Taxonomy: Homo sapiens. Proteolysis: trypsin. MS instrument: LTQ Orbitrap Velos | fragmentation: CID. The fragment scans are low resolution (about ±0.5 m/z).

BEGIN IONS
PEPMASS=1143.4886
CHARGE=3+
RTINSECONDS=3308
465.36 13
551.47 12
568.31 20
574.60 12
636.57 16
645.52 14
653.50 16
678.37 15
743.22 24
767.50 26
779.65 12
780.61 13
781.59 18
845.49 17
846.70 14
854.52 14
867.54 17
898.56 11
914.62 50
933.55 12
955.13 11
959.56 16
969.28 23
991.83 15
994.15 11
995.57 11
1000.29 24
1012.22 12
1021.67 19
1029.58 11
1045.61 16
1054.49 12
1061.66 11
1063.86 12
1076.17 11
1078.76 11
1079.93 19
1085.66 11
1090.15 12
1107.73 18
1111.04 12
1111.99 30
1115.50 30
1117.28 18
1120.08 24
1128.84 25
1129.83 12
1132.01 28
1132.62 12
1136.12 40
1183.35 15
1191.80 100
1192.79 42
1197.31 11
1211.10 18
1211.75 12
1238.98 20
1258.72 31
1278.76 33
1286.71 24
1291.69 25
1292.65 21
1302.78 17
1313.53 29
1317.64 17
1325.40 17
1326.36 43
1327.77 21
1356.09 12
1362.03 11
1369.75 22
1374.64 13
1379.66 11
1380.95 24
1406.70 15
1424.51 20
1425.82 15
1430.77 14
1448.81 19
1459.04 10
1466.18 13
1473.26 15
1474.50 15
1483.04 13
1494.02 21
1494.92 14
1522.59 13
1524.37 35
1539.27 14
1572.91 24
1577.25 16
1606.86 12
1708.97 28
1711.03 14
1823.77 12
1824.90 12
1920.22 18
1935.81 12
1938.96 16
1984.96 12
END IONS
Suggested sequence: KLEFSSSPDSLSTINDWDDM[+15.9949]DDFDTSETSK
Match probability: 0.99
Modified residues: oxidation on M20 | Chemical formula: C144H214N34O61S | Mass error: +0.9 ppm | Bonds covered: 13 of 29 | Protein match: RecQ-like DNA helicase BLM (BLM, P54132) | Protein positions: 138-167 | Protein's organism: Homo sapiens
Ion assignments: {"551.47": "y5", "767.50": "y7", "779.65": "b7", "854.52": "y14(2+)", "914.62": "y8", "969.28": "y16(2+)", "1012.22": "b18(2+)", "1029.58": "y9", "1061.66": "b10-NH3", "1076.17": "y18(2+)", "1078.76": "b10", "1191.80": "b11", "1192.79": "b11 isotope", "1278.76": "b12", "1291.69": "y11", "1292.65": "y11 isotope", "1406.70": "y12", "1430.77": "b25-H2O(2+)", "1606.86": "b15"}